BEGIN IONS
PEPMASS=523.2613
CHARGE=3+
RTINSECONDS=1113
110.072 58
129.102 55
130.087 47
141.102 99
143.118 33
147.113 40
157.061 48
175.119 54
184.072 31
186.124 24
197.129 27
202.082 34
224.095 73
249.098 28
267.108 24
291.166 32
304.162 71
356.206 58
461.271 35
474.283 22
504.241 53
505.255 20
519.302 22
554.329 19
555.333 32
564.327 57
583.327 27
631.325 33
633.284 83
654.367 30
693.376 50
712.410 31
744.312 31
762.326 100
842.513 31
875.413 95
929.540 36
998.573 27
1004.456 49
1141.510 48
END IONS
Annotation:
* 110.072 = immonium H
* 141.102 = b2-H2O^2
* 175.119 = y1
* 186.124 = b1
* 249.098 = internal HE-H2O
* 267.108 = internal HE
* 304.162 = y2
* 504.241 = y4
* 564.327 = b4
* 633.284 = y5
* 744.312 = y6-H2O
* 762.326 = y6
* 875.413 = y7
* 1004.456 = y8
* 1141.510 = y9
What it could be:
#1 [+57.0215]-KIQHELEEAEER (prob. 40%)
#2 [+57.0215]-KLQHELEEAEER (prob. 40%)
The sequence fits with Ile and with Leu.
Neutral mass: 1566.762 Da

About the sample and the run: Species: Mus musculus. Recorded for this sample: strain: C57BL/6; material: knee joint cartilage; health: osteoarthritis (anterior cruciate ligament transection). Protease for the digest: trypsin. The instrument used was Q Exactive HF.